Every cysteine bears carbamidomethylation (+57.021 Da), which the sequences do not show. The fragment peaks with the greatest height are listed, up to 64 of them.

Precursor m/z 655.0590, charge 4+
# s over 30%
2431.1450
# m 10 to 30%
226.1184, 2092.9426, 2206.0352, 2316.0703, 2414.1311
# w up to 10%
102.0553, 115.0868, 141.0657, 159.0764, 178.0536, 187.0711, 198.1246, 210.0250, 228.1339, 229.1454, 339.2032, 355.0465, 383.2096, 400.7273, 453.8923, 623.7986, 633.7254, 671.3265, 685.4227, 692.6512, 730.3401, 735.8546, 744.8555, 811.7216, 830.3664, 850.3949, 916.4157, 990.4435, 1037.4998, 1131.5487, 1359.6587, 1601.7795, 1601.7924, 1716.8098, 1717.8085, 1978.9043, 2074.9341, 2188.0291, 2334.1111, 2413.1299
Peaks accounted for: 102.0553 [immonium E] | 159.0764 [a2+] | 187.0711 [b2+] | 198.1246 [PQ-CO internal] | 226.1184 [PQ internal] | 228.1339 [IN internal] | 229.1454 [y5+++] | 339.2032 [PQI internal] | 400.7273 [y6++] | 453.8923 [y11+++] | 623.7986 [y10++] | 671.3265 [y11-H2O++] | 685.4227 [y5+] | 735.8546 [y12-H2O++] | 744.8555 [y12++] | 850.3949 [y14-NH3++] | 916.4157 [y15++] | 1131.5487 [y9+] | 1359.6587 [y11+] | 1601.7924 [y13+] | 1716.8098 [y14+] | 1978.9043 [y16+] | 2074.9341 [y17-H2O+] | 2092.9426 [y17+] | 2188.0291 [y18-H2O+] | 2206.0352 [y18+] | 2316.0703 [y19-H2O+] | 2334.1111 [y19+] | 2413.1299 [y20-H2O+] | 2414.1311 [y20-NH3+] | 2431.1450 [y20+]
Peptide: GEPQINFDDIELDDTDDRRPTR (confidence 99%)
Theoretical neutral mass: 2616.2052 Da
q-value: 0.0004
Organism: Escherichia coli
Neutral mass: 2616.207 Da
Order not fixed by the main ion series: G1-E2, D14-D16, R18-R22

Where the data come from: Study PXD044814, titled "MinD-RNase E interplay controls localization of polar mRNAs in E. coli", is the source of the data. Organism of origin: Escherichia coli. Sample conditions: strain: chi1488 (minicell-producing); material: minicells (cell poles); extract: anti-GFP pull-down of MS2-GFP-bound RNA, on-bead tryptic digest. Protein digestion was performed with trypsin. Spectrometer: Q Exactive Plus. The peak lists were processed by MaxQuant, which moves fragments of known charge to their 1+ m/z.